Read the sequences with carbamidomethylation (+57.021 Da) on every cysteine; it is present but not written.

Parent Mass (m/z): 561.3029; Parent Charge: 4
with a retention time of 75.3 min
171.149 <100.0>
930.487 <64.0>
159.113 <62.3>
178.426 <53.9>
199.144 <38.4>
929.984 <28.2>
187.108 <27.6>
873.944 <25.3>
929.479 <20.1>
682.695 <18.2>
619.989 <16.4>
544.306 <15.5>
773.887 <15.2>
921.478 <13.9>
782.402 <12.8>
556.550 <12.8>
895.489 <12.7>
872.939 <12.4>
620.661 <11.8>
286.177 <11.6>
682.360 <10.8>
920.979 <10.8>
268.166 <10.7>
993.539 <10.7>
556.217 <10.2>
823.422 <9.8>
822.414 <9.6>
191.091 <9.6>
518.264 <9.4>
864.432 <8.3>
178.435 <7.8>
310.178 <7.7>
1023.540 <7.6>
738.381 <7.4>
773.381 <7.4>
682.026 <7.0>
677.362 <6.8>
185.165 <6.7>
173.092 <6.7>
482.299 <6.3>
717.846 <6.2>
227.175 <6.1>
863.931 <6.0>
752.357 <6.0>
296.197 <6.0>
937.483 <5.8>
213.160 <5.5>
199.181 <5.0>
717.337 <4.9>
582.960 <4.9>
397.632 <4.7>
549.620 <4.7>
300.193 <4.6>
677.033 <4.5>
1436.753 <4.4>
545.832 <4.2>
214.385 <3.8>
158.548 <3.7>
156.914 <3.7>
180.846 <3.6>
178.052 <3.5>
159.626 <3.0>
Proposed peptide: unidentified

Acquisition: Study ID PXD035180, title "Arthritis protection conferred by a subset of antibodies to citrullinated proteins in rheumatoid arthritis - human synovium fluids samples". Material from Homo sapiens was analysed. Sample conditions: material: synovial fluid, immunoprecipitated; clinical group: rheumatoid arthritis. Cleavage enzyme: trypsin. Instrument = Orbitrap Fusion Lumos; fragmentation = HCD.